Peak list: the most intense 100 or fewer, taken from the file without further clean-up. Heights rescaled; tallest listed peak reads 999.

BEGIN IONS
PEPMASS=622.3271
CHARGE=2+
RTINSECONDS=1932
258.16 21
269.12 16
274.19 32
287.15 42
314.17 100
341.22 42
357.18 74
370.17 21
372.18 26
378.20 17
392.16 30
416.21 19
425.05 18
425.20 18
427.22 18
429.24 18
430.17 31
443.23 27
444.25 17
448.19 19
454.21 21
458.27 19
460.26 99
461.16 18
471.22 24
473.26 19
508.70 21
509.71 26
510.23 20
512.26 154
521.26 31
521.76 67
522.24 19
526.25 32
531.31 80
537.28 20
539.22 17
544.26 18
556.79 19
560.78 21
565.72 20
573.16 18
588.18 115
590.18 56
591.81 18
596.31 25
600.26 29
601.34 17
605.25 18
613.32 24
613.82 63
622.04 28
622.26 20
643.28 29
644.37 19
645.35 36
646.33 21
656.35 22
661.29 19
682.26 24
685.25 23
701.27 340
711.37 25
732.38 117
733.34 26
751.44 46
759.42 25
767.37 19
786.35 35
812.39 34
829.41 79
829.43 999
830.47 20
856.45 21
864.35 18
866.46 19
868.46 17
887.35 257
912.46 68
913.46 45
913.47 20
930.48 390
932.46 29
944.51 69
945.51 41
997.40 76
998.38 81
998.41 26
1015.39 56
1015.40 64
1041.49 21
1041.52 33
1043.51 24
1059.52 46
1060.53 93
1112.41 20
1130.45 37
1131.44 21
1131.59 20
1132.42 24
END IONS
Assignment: ALETPSNAWVR (0.99)
Formula: C55H86N16O17 | Precursor mass error: +3.2 ppm | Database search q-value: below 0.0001 | From protein: Pseudouridine synthase (CCNA_00230, A0A0H3C6A3) | Species: Caulobacter vibrioides | Precursor neutral mass: 1242.640 Da | Order not shown by the fragments: A1-L2, V10-R11
Ions assigned: y7 (829.43), y8 (930.48), y6 (732.38), b3 (314.17), y3 (460.26), y4 (531.31), y8-H2O (912.46), y9-NH3++ (521.76), parent-NH3++ (613.82), y9 (1059.52), y8-H2O isotope (913.46), y5 (645.35), y9-H2O (1041.52), y2 (274.19), y9-H2O++ (521.26), y3-NH3 (443.23), parent-H2O++ (613.32), b8-NH3 (767.37)

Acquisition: Species sampled: Caulobacter vibrioides NA1000. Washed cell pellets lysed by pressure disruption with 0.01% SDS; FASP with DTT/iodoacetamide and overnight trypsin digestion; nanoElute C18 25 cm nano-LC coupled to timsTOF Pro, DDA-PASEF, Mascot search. Sample details: strain: NA1000; material: whole cells. The protease used was trypsin. These spectra were measured on timsTOF Pro.